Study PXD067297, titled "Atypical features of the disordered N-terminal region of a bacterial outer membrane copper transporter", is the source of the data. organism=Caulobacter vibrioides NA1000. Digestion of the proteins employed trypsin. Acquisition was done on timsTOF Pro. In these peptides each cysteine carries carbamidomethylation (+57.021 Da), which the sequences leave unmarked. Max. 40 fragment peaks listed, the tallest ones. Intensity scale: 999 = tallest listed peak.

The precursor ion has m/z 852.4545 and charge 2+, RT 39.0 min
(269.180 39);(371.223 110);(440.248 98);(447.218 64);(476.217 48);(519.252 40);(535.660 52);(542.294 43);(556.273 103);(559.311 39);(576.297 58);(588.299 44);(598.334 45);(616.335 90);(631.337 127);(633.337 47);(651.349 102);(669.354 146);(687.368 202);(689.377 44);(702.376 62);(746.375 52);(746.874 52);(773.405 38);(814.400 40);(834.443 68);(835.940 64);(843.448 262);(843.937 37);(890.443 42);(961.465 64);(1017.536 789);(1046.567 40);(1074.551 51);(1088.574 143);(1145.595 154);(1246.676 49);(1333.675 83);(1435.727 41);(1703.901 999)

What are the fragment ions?
- y4, 447.218
- y6, 631.337
- y7, 702.376
- y8, 773.405
- y10, 1017.536
- y11, 1088.574
- y12, 1145.595
- y14, 1333.675
- y16^2, 746.375
- b4, 371.223
- b6, 559.311
- b7, 616.335
- b8, 687.368
- b5-H2O, 440.248
- b8-H2O, 669.354
- prec-H2O^2, 843.448
- prec-NH3^2, 843.937
- prec, 1703.901
- y16^2 M+1, 746.874

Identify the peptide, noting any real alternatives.
1) VIGTSTGAPFAAIANDAK, probability 99%

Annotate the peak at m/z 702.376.
That peak, m/z 702.376, is y7: the last 7 residues (AIANDAK), charge 1+.